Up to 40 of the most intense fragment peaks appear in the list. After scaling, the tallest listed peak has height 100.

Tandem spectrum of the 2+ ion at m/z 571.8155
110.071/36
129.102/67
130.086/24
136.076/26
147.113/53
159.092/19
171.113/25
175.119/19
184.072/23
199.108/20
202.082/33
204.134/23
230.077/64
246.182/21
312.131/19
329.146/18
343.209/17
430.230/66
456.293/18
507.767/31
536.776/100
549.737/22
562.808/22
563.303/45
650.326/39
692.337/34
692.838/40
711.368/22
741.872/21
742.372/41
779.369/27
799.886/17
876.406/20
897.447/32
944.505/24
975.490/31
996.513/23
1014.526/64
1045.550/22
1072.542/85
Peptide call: KPENELWVK
Certainty: 0.99
Also possible: none in contention
Mods: none
Elemental formula: C53H83N13O15
Intensity explained: 31%
Backbone bonds with an ion: 4 of 8
Neutral mass: 1141.616 Da
Order not fixed by the main ion series: P2-L6
Interpreted peaks:
110.071/36 (?)
129.102/67 (y(1)-H2O+)
130.086/24 (y(1)-NH3+)
136.076/26 (?)
147.113/53 (y(1)+)
159.092/19 (imm W)
171.113/25 (?)
175.119/19 (?)
184.072/23 (?)
199.108/20 (?)
202.082/33 (?)
204.134/23 (?)
230.077/64 (?)
246.182/21 (y(2)+)
312.131/19 (?)
329.146/18 (?)
343.209/17 (?)
430.230/66 (?)
456.293/18 (?)
507.767/31 (y(8)++)
536.776/100 (?)
549.737/22 (?)
562.808/22 (parent-H2O++)
563.303/45 (parent-NH3++)
650.326/39 (?)
692.337/34 (?)
692.838/40 (?)
711.368/22 (b(6)+)
741.872/21 (?)
742.372/41 (?)
779.369/27 (?)
799.886/17 (?)
876.406/20 (?)
897.447/32 (b(7)+)
944.505/24 (?)
975.490/31 (?)
996.513/23 (b(8)+)
1014.526/64 (y(8)+)
1045.550/22 (?)
1072.542/85 (?)
Probable co-eluting peptide: NDVSSHPPVEGSYAPR, 3+, precursor 571.27. Ions: 175.119 -> y(1)+ | 230.077 -> b(2)+ | 329.146 -> b(3)+ | 343.209 -> y(3)+ | 650.326 -> y(6)+ | 779.369 -> y(7)+ | 975.490 -> y(9)+ | 1072.542 -> y(10)+

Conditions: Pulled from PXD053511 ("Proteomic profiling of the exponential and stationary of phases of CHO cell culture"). The sample is from Cricetulus griseus. Cells treated briefly with cycloheximide, pelleted, RIPA lysis with sonication, semi-automated SP3 tryptic digestion; nano-LC C18 (50 cm PepMap) 140 min gradient, Orbitrap Eclipse positive-mode DDA with HCD, Orbitrap MS2. Sample conditions: strain: CHO-K1GS (non-antibody producing); material: cell pellet; medium: CD FortiCHO with 4 mM L-glutamine; treatment: cycloheximide before harvest; dose: 100 µg/ml for 5 min; time: 96 h (exponential phase). Digestion was done with trypsin. Which instrument and fragmentation? Orbitrap Eclipse and HCD.